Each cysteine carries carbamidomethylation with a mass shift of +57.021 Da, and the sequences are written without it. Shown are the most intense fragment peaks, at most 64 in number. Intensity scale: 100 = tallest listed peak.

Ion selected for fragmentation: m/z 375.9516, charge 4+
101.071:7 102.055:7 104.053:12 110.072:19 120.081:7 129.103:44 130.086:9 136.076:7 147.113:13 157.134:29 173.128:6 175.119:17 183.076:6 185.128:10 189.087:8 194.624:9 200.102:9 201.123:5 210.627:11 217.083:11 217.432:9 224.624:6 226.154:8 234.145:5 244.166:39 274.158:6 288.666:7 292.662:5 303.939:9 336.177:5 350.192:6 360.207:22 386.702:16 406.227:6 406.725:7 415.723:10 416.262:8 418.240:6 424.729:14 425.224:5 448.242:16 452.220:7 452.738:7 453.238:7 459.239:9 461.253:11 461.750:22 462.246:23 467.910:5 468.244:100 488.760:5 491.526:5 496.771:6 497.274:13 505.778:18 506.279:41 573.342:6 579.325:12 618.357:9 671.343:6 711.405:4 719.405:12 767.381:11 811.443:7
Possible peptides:
#1 VKEQLMTSHNVSK, 0.99
Mods: none | Calculated monoisotopic mass: 1499.7766 Da | Mass error: +0.5 ppm | Share of listed intensity explained: 35% | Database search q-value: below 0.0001 | Species: Mus musculus | Precursor neutral mass: 1499.777 Da
Assigned peaks:
- 147.113: y1
- 234.145: y2
- 292.662: y5^2
- 671.343: y6
- 336.177: y6^2
- 386.702: y7^2
- 452.220: y8^2
- 467.910: y12^3
- 415.723: b7^2
- 459.239: b8^2
- 129.103: y1-H2O
- 130.086: y1-NH3
- 468.244: b4-NH3
- 406.725: b7-H2O^2
- 101.071: Imm-Q
- 102.055: Imm-E
- 104.053: Imm-M
- 110.072: Imm-H

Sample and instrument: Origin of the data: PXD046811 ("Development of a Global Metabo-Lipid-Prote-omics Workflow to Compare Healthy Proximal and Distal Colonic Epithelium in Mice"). Taxon: Mus musculus. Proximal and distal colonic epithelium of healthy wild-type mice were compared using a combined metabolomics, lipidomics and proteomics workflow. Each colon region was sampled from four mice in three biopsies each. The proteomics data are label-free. Sample conditions: genotype: wild type; health: healthy. The digestion used trypsin. The peptide ions were fragmented by HCD; the mass spectrometer was Q Exactive HF-X.